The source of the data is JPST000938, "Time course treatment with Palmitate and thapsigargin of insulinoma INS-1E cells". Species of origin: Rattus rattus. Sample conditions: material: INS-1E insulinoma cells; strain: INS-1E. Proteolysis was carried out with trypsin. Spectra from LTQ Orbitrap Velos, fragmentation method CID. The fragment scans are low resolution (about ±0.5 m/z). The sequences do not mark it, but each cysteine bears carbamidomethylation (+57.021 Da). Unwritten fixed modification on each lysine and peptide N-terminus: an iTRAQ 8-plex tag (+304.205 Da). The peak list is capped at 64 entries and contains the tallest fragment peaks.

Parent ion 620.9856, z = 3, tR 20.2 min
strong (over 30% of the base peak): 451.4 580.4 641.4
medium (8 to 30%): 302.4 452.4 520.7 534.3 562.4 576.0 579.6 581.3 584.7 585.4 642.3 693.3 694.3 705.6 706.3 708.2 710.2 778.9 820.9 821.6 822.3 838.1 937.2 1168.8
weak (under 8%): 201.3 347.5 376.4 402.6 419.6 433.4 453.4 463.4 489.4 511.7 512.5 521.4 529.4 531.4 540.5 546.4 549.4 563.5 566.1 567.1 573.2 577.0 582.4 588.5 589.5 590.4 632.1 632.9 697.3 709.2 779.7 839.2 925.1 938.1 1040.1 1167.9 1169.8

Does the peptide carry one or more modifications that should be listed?
Yes. On the peptide: oxidation on M1.

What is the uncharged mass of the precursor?
Neutral mass: 1859.935 Da; formula: (m/z − 1.00728) × 3.

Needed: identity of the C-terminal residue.
Residue: lysine (K).

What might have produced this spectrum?
M(+15.99)EEQSDQLEK - 99%

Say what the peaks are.
580.4  y2+
451.4  y1+
693.3  y3+
584.7  b7++
452.4  y1+ M+1
576.0  b7-H2O++
705.6  y9++
562.4  y2-H2O+
694.3  y3+ M+1
710.2  b3+
520.7  b6++
821.6  y4+
463.4  b5++
563.5  y2-H2O+ M+1
433.4  y1-H2O+

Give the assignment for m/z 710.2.
The peak at m/z 710.2 is b3+: the first 3 residues (MEE), charge 1+.

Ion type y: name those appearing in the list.
y1, y2, y3, y4 and y9.